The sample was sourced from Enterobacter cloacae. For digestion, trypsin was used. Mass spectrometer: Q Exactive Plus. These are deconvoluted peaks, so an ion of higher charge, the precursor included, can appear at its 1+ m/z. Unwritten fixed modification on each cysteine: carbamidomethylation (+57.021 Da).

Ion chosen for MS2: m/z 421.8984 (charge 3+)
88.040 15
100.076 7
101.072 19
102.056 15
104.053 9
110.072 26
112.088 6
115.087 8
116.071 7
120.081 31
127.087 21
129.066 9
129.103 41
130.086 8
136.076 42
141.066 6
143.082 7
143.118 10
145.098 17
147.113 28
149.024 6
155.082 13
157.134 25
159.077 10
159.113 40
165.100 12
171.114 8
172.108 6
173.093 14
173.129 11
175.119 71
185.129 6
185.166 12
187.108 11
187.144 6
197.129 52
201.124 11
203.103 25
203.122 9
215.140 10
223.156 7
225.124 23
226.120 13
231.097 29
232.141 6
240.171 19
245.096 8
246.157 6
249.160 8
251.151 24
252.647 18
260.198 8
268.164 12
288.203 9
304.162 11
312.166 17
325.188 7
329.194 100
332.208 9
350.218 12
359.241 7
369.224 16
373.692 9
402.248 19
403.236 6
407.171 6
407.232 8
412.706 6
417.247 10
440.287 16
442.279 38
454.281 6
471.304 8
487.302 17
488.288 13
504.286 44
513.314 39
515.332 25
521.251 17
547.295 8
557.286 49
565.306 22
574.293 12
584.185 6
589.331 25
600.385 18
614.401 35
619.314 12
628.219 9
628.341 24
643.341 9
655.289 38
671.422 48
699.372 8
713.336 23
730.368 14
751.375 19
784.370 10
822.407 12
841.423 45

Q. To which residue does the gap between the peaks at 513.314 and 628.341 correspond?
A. With a residue mass of 115.027, aspartate (D) matches the gap of 115.027.

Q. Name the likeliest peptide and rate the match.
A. HLVSQADALPGR - secure, 99%

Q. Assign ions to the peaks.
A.
| m/z | ion |
|---|---|
| 88.040 | D immonium |
| 101.072 | Q immonium |
| 110.072 | H immonium |
| 112.088 | R-NH3 immonium |
| 165.100 | y3++ |
| 175.119 | y1 |
| 223.156 | a2 |
| 232.141 | y2 |
| 251.151 | b2 |
| 268.164 | int. LPG |
| 312.166 | y3-NH3 |
| 329.194 | y3 |
| 332.208 | b3-H2O |
| 350.218 | b3 |
| 442.279 | y4 |
| 513.314 | y5 |
| 547.295 | b5-H2O |
| 565.306 | b5 |
| 619.314 | b6-NH3 |
| 628.341 | y6 |
| 699.372 | y7 |
| 751.375 | b7 |
| 822.407 | b8 |

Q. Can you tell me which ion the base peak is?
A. What appears at m/z 329.194 is y3, namely the last 3 residues (PGR), charge 1+.